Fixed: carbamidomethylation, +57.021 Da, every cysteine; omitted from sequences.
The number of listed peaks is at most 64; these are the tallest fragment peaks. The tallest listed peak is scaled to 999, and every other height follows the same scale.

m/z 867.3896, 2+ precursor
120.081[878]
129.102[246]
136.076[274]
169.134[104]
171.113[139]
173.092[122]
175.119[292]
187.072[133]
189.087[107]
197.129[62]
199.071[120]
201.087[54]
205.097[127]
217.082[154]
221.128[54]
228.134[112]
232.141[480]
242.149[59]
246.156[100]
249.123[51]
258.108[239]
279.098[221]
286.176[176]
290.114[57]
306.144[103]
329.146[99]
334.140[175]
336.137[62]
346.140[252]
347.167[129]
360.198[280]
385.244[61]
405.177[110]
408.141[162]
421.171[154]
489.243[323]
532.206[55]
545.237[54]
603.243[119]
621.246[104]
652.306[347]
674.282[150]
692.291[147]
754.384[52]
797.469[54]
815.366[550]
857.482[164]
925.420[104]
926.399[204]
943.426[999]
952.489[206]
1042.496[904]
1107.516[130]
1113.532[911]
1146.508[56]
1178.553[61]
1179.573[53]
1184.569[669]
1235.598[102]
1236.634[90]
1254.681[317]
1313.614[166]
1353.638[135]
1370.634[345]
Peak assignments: 175.119 -> y1, 232.141 -> y2, 360.198 -> y3, 489.243 -> y4, 652.306 -> y5, 815.366 -> y6, 943.426 -> y7, 1042.496 -> y8, 1113.532 -> y9, 1184.569 -> y10, 1313.614 -> y11, 1370.634 -> y12, 217.082 -> b2, 421.171 -> b4, 621.246 -> b6, 692.291 -> b7, 925.420 -> y7-H2O, 926.399 -> y7-NH3, 199.071 -> b2-H2O, 346.140 -> b3-H2O, 532.206 -> b5-H2O, 603.243 -> b6-H2O, 674.282 -> b7-H2O, 189.087 -> a2, 171.113 -> int(AV), 173.092 -> int(EA-CO), 187.072 -> int(GE), 201.087 -> int(EA), 205.097 -> int(FG), 221.128 -> int(TF-CO), 228.134 -> int(VQ), 242.149 -> int(AAV), 249.123 -> int(TF), 258.108 -> int(EQ), 306.144 -> int(TFG), 329.146 -> int(GEAA), 334.140 -> int(FGE), 405.177 -> int(FGEA), 120.081 -> F immonium, 136.076 -> Y immonium
Peptide call: DTFGEAAVQYYEQGR [0.99]
Elemental formula: C76H108N20O27
Monoisotopic mass: 1732.7693 Da
Error: -2.7 ppm
Explained intensity: 79%
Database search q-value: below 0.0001
Protein match: TonB-dependent receptor (MXAN_4746, Q1D365)
Protein's organism: Myxococcus xanthus
Observed mass: 1732.765 Da
Order not fixed by the main ion series: D1-T2

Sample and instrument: The biological material was derived from Myxococcus xanthus DK 1622. Experimental condition: strain: DK1622 derivative. The protease here was trypsin. Analysis was carried out on Q Exactive.